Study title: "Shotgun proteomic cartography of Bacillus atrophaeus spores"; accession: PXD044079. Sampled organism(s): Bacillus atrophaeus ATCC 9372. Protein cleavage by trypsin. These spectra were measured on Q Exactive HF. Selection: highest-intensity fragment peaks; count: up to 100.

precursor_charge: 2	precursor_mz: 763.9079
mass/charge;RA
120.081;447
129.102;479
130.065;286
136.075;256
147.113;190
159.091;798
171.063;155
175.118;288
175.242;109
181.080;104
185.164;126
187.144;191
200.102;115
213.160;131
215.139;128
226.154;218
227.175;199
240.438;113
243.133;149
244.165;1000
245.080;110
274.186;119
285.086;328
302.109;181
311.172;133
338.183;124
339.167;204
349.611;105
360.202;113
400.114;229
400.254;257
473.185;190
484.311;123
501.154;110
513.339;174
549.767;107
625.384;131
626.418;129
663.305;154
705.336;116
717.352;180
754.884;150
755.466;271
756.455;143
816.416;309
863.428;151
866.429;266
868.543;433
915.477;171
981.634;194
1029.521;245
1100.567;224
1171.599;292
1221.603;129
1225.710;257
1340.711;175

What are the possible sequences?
{"WDDELLEILGVPK": 0.99}

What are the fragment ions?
[(129.102, "y1-H2O"), (147.113, "y1"), (159.091, "Imm-W"), (226.154, "y2-H2O"), (244.165, "y2"), (302.109, "b2"), (400.254, "y4"), (473.185, "int. DDEL"), (513.339, "y5"), (626.418, "y6"), (755.466, "y7"), (868.543, "y8"), (981.634, "y9"), (1225.710, "y11"), (1340.711, "y12")]

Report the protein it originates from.
Glycerol kinase (glpK, A0ABM5LU50), residues 198 to 210.

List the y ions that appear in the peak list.
y1, y2, y4, y5, y6, y7, y8, y9, y11 and y12.

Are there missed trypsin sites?
None were missed.

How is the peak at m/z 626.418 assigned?
m/z: 626.418 | Ion: y6 | Description: the last 6 residues (ILGVPK), charge 1+